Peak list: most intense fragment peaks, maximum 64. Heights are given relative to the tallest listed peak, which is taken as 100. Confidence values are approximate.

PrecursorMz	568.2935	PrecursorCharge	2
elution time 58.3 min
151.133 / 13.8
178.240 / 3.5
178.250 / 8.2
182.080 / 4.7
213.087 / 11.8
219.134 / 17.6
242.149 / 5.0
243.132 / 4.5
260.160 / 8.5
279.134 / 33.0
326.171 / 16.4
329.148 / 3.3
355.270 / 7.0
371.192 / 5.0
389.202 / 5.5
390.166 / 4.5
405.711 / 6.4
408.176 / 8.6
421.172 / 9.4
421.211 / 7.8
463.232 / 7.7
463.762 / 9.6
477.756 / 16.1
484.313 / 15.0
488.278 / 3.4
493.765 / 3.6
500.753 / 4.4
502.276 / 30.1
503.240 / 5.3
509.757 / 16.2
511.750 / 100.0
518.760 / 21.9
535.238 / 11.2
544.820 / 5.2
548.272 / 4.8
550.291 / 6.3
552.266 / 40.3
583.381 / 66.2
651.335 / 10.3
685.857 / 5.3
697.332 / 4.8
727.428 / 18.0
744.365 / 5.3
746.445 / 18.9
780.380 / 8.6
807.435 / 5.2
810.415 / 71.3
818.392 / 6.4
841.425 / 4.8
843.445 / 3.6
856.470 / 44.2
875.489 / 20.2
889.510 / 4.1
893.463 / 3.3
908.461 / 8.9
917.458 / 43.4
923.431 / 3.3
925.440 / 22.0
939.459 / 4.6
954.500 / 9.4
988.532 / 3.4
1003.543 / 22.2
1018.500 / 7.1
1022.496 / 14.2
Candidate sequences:
1. IPDPERVFY - 99%
Calculated mass: 1134.5710 Da | Precursor error: +1.3 ppm | Intensity explained: 34% | Backbone bonds with an ion: 6 of 8 | Protein: Protein RRP5 homolog (PDCD11, Q14690) | Taxon: Homo sapiens | Measured neutral mass: 1134.572 Da | Residues whose order the peaks leave open: P4-E5, R6-V7
Matched peaks: 182.080: y1, 329.148: y2, 810.415: y6, 405.711: y6 2+, 925.440: y7, 1022.496: y8, 511.750: y8 2+, 326.171: b3, 552.266: b5, 807.435: b7, 954.500: b8, 477.756: b8 2+, 503.240: y8-NH3 2+
Probable second peptide in the scan: KLLEVYEQL/2 at m/z 567.82, with 260.160: y2, 355.270: b3, 389.202: y3, 484.313: b4, 583.381: b5, 651.335: y5, 746.445: b6, 780.380: y6, 875.489: b7, 893.463: y7, 1003.543: b8

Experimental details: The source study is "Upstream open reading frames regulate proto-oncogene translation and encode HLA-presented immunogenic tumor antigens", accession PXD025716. Origin (species): Homo sapiens. Experimental condition: material: CD34-enriched hematopoietic progenitor cells from mobilized blood; clinical group: benign (no hematological malignancy); extract: HLA class I peptides (W6/32 immunoaffinity); method: nano-LC-MS/MS, Orbitrap Fusion Lumos, CID, positive. These are peptides measured without any protease digest. Ion dissociation was performed by CID.